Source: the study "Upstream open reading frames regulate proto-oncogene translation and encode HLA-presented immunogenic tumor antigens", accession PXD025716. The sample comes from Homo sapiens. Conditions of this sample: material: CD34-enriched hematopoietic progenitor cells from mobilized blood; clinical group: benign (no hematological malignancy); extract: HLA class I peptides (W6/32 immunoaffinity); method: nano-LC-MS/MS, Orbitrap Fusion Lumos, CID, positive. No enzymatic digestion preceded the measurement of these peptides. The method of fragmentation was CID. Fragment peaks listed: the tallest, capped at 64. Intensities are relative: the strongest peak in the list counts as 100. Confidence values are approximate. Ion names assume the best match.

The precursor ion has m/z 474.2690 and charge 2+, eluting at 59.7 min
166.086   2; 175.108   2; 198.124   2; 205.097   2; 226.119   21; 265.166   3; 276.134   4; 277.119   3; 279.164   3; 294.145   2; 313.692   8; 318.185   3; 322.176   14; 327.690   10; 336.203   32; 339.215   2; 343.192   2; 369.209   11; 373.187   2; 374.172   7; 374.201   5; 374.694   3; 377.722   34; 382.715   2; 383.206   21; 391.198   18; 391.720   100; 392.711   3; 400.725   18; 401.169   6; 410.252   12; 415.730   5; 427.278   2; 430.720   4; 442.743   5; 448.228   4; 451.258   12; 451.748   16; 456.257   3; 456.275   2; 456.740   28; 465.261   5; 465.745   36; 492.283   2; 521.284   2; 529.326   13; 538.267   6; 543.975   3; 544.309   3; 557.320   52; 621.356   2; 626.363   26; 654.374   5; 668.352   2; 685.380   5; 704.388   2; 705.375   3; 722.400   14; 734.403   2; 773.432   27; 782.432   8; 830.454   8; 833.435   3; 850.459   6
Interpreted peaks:
m/z 175.108: y_2 +GV
m/z 322.176: y_3 +F
m/z 492.283: y_5 +GL
m/z 734.403: y_7 +IE
m/z 456.257: b_4
m/z 626.363: b_6 +GL
m/z 773.432: b_7 +F
m/z 830.454: b_8 +G
m/z 415.730: b_8^2+
m/z 465.261: prec-H2O^2+
Possible peptides:
- GRIEGLFGV | 0.90
Elemental formula: C43H70N12O12
Matched intensity: 14%
Bonds covered: 5 of 8
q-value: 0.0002
Protein match: NEDD4-binding protein 1 (N4BP1, O75113)
Protein positions: 25-33
Protein's organism: Homo sapiens